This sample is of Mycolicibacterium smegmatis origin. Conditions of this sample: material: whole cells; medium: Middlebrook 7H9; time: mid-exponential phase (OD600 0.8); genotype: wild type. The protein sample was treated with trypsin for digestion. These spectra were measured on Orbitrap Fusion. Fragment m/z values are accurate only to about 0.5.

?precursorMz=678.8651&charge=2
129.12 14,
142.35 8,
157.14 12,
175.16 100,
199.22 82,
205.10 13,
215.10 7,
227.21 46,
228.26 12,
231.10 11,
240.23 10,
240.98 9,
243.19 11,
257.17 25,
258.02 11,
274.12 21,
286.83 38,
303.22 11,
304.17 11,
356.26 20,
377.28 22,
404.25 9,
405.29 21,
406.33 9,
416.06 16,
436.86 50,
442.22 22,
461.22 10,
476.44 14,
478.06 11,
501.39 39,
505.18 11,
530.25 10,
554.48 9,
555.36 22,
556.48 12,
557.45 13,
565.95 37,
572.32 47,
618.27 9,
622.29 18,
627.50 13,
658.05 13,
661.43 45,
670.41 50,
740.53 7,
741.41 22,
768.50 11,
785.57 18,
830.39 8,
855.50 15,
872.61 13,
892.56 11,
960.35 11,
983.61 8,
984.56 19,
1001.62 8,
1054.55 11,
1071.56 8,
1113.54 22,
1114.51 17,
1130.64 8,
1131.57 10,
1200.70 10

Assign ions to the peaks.
175.16  y1+
199.22  a2+
436.86  y7++
572.32  y4+
227.21  b2+
501.39  y8++
565.95  y9++
741.41  y6-NH3+
555.36  y4-NH3+
1113.54  y9-NH3+
356.26  b3+
984.56  y8-NH3+
1114.51  y9-NH3+ 13C
855.50  y7-NH3+
872.61  y7+
157.14  y1-H2O+
303.22  y2+
1054.55  b9+
554.48  y4-H2O+
1001.62  y8+
1130.64  y9+
740.53  y6-H2O+

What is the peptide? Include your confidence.
LIEENADLRQR
Confidence: very strong
Runners-up: none